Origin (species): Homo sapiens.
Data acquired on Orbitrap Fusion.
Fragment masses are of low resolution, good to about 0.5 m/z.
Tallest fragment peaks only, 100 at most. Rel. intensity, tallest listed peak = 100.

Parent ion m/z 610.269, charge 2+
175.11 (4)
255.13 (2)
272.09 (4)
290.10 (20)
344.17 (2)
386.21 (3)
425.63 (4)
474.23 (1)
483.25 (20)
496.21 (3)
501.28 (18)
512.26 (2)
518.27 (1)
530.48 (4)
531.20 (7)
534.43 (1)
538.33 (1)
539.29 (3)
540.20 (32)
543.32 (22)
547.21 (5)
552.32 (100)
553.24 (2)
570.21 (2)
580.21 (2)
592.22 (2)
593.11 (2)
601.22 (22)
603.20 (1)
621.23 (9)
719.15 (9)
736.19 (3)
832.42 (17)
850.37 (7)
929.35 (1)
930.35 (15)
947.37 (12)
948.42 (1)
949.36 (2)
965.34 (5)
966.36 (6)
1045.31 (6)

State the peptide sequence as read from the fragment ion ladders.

Taking the precursor at m/z 610.269 with its charge of 2+, we get a neutral mass of 1218.523 Da.

y-ion series, C-terminus onward, starting at 19.018 (water plus a proton):
y1 175.11: +156.09 = R
y2 290.10: +114.99 = D
y4 552.32: +262.22 = perhaps D + F, or D + M(+15.99), or M + M, or V + Y (order unknown)
y 719.15: +166.83 = an unread stretch
Mass difference, last y ion to MH+: 500.38 = perhaps D + R, after taking off the terminal +229.16 (order unknown)

b series, read from the N-terminus, starting from a proton (1.007):
b1 386.21: +385.20 = R with the terminal +229.16
b2 501.28: +115.07 = D
b 930.35: +429.07 = an unread stretch
b 1045.31: +114.96 = D
Subtract the last b ion from the whole peptide (MH+, less water): 156.21 = R

The steps fix (tmt)-RD[gap 166.83][gap 262.22]DR, where a mass stands for residues that they leave open.

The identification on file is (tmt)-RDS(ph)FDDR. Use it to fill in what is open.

166.83 = S(ph) (calculated 166.998)
262.22 = FD (calculated 262.095)
The whole peptide comes to 1218.523 Da, against 1218.523 measured.

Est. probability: 99%
Peaks accounted for:
175.11 y1
290.10 y2
552.32 y4
719.15 y5
386.21 b1
501.28 b2
930.35 b5
1045.31 b6
272.09 y2-H2O
621.23 y5-H3PO4
736.19 y6-H3PO4
483.25 b2-H2O
570.21 b3-H3PO4
832.42 b5-H3PO4
947.37 b6-H3PO4
601.22 precursor-H2O++
553.24 y4 M+1
948.42 b6-H3PO4 M+1